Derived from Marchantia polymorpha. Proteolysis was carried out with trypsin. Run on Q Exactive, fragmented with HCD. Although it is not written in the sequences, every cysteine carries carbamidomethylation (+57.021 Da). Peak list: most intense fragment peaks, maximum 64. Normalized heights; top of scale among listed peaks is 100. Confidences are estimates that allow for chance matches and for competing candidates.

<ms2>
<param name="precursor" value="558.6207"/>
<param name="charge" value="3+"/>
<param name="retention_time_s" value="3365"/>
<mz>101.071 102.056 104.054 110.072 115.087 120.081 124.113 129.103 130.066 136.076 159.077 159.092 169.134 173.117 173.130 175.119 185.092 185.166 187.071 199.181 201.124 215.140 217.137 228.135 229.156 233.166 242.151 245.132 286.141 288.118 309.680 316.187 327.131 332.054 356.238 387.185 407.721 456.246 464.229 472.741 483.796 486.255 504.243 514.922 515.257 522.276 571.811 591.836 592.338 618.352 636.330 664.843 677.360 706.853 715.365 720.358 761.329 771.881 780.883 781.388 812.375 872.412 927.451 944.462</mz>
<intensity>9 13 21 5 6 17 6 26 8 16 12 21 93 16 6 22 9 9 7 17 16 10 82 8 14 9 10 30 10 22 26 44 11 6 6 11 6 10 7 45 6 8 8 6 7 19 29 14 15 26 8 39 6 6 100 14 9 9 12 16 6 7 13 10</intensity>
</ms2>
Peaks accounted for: y1 +R (175.12), y5 (618.35), y5++ (309.68), y8++ +PND (472.74), y9++ +V (522.28), y10++ +V (571.81), y11++ +E (636.33), y12++ +G (664.84), y13++ +T (715.37), y14++ +M (780.88), b2 +LM (245.13), y8-NH3 (927.45), y8-NH3++ (464.23), y13-NH3++ (706.85), y14-H2O++ (771.88), a2 (217.14), internal TG (159.08), internal GE (187.07), internal GEV (286.14), internal TGE (288.12), internal PND (327.13), immonium E (102.06), immonium M (104.05), y14++ iso1 (781.39)
Best hit: LMTGEVVPNDGMVRR, probability 0.99
Formula: C69H120N22O22S2
Share of listed intensity explained: 52%
Bond coverage: 9 of 14